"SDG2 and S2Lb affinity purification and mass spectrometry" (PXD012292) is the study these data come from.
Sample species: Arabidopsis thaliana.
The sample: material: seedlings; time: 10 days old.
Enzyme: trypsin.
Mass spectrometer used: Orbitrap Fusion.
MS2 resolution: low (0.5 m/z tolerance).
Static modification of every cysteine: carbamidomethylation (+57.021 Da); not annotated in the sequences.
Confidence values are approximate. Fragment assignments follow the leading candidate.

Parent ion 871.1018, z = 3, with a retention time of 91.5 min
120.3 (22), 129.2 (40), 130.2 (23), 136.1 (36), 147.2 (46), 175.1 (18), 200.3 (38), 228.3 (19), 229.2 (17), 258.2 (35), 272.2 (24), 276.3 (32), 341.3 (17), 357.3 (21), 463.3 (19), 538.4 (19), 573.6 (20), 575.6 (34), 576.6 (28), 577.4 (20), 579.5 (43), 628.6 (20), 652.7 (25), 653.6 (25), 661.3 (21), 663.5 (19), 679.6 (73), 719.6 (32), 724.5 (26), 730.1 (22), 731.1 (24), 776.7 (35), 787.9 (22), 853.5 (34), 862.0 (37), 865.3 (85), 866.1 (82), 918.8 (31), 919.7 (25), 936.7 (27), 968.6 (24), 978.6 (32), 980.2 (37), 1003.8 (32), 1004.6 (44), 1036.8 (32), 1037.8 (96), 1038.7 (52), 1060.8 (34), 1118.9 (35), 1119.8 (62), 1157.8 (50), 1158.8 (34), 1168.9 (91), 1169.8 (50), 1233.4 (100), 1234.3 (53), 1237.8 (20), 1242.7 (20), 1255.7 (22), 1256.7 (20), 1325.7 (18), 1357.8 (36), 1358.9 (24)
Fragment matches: no ion series assigned
Best hit: unassigned